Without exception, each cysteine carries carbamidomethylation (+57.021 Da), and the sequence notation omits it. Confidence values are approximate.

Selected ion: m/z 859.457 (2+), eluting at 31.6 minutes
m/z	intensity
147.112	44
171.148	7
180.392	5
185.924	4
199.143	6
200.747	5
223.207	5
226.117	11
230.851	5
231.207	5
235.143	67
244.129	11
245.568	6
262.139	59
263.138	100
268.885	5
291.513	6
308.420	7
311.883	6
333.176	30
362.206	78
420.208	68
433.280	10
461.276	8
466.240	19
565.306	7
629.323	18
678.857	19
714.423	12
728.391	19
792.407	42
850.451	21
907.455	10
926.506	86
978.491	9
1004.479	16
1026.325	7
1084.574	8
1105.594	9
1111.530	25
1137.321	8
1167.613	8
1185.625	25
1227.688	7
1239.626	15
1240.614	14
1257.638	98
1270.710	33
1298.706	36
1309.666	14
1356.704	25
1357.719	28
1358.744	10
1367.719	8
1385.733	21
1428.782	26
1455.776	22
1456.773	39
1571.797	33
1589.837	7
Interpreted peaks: y1 (147.112), y2 (262.139), y3 (333.176), y4 (420.208), y8 (792.407), y10 (1004.479), y12 (1257.638), y12^2 (629.323), y13 (1356.704), y13^2 (678.857), y14 (1455.776), y14^2 (728.391), b2 (263.138), b3 (362.206), b4 (461.276), b6 (714.423), b8 (926.506), b10 (1084.574), b11 (1185.625), b12 (1298.706), b13 (1385.733), b14 (1456.773), b15 (1571.797), y2-H2O (244.129), y12-H2O (1239.626), y12-NH3 (1240.614), b11-H2O (1167.613), b13-H2O (1367.719), a2 (235.143), a4 (433.280), a12 (1270.710), a14 (1428.782), parent-H2O^2 (850.451), internal VV-CO (171.148), internal VV (199.143), internal PRPN[Deamidated] (466.240), y13 13C (1357.719)
Peptide call: YVVVPRPN[Deamidated]SATISADK (confident)
PTMs: deamidation on N8
Elemental formula: C76H124N20O25
Cleavages seen: 11 of 15
Stretches of unproven order: Y1-V2, P5-R6, P7-N8, S9-A10

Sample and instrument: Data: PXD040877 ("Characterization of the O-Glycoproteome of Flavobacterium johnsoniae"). The sample was sourced from Flavobacterium johnsoniae UW101. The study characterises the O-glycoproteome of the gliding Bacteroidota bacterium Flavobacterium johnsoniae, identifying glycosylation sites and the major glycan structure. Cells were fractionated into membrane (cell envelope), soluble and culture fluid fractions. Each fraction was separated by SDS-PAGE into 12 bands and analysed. Recorded for this sample: strain: UW101; extract: SDS-PAGE gel bands, trypsin digest. The protease used was trypsin. Acquired on Orbitrap Fusion Lumos.